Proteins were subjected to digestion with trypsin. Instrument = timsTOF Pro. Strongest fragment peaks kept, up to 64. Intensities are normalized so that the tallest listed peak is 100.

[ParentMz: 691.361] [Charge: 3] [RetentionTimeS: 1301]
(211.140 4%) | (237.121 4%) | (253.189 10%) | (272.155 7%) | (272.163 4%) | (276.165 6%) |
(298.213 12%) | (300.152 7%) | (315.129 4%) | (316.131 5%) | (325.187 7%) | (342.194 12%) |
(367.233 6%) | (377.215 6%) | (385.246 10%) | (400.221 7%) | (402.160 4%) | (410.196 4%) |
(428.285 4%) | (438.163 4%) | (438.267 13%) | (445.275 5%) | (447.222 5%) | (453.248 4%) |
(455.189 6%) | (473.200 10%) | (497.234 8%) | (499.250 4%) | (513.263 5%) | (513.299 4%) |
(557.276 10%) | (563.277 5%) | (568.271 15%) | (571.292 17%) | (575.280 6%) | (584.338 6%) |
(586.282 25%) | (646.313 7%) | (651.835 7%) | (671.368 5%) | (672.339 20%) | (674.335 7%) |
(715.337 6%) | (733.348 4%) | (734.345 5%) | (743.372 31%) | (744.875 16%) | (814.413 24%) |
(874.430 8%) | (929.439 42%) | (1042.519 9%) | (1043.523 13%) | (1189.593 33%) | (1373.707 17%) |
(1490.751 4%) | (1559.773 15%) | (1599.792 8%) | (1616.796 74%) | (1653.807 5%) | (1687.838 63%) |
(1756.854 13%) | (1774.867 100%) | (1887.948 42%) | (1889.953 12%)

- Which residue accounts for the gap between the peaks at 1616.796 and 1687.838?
  The observed gap, 71.042, agrees with the residue mass of alanine (A), 71.037.

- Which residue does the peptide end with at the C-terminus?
  Arginine (R)

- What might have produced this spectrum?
  ALISAGADALFIDAATGHTTR [99%]

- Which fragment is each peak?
  276.165 [y2]; 298.213 [b3]; 300.152 [internal DAL]; 315.129 [internal AGAD]; 367.233 [b4-H2O]; 377.215 [y3]; 385.246 [b4]; 438.267 [b5-H2O]; 447.222 [internal DALF]; 513.299 [b6]; 571.292 [y5]; 584.338 [b7]; 651.835 [y12(2+)]; 672.339 [y6]; 743.372 [y7]; 744.875 [y14(2+)]; 814.413 [y8]; 929.439 [y9]; 1042.519 [y10]; 1189.593 [y11]; 1373.707 [y13]; 1559.773 [y15]; 1616.796 [y16]; 1687.838 [y17]; 1756.854 [y18-H2O]; 1774.867 [y18]; 1887.948 [y19]

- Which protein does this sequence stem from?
  Inosine-5'-monophosphate dehydrogenase (guaB, B2UQ38), residues 236 to 256.

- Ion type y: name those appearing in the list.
  y2, y3, y5, y6, y7, y8, y9, y10, y11, y12, y13, y14, y15, y16, y17, y18 and y19.

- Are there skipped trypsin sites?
  None present.

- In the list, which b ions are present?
  b3, b4, b6 and b7.